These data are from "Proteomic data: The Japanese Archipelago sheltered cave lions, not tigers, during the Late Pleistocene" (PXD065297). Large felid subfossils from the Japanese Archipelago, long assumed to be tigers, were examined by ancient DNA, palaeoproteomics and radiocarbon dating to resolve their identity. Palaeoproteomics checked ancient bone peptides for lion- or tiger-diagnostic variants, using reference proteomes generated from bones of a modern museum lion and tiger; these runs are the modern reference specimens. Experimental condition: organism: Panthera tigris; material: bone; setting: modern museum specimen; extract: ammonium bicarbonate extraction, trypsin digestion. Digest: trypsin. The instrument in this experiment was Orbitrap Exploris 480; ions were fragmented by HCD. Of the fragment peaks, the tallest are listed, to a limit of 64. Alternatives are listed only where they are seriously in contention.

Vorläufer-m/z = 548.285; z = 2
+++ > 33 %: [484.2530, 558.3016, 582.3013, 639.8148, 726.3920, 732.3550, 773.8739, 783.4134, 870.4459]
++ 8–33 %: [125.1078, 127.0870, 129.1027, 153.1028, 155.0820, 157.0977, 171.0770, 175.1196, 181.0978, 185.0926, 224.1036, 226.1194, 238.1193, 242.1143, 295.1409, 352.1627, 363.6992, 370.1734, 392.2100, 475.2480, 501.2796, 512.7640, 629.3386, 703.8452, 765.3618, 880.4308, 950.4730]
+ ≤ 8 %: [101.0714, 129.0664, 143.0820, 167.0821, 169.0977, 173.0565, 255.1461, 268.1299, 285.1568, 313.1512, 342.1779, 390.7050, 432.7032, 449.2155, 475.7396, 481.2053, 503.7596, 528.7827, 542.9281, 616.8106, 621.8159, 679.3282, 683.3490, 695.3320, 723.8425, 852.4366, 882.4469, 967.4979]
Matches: {"AGPSGPAGPTGAR": "very strong"}
PTMs: none
Molecular formula: C45H74N16O16
Calculated mass: 1094.5469 Da
Explained intensity: 63%
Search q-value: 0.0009
Precursor neutral mass: 1094.555 Da
Termini: one end was not made by the enzyme
Stretches of unproven order: P9-A12
Identified fragments:
* 101.0714 = a2
* 127.0870 = int. GP-CO
* 129.0664 = b2
* 155.0820 = int. GP
* 157.0977 = int. PS-CO
* 167.0821 = int. PS-H2O
* 169.0977 = int. PA
* 175.1196 = y1
* 185.0926 = int. PS
* 224.1036 = int. GPS-H2O
* 226.1194 = b3
* 242.1143 = int. GPS
* 285.1568 = a4
* 295.1409 = b4-H2O
* 313.1512 = b4
* 342.1779 = a5
* 352.1627 = b5-H2O
* 363.6992 = y8^2
* 370.1734 = b5
* 392.2100 = y9^2
* 449.2155 = b6-H2O
* 475.2480 = y11-H2O^2
* 475.7396 = y11-NH3^2
* 484.2530 = y11^2
* 501.2796 = y5
* 503.7596 = y12-H2O^2
* 512.7640 = y12^2
* 558.3016 = y6
* 629.3386 = y7
* 726.3920 = y8
* 783.4134 = y9
* 852.4366 = y10-H2O
* 870.4459 = y10
* 950.4730 = y11-NH3
* 967.4979 = y11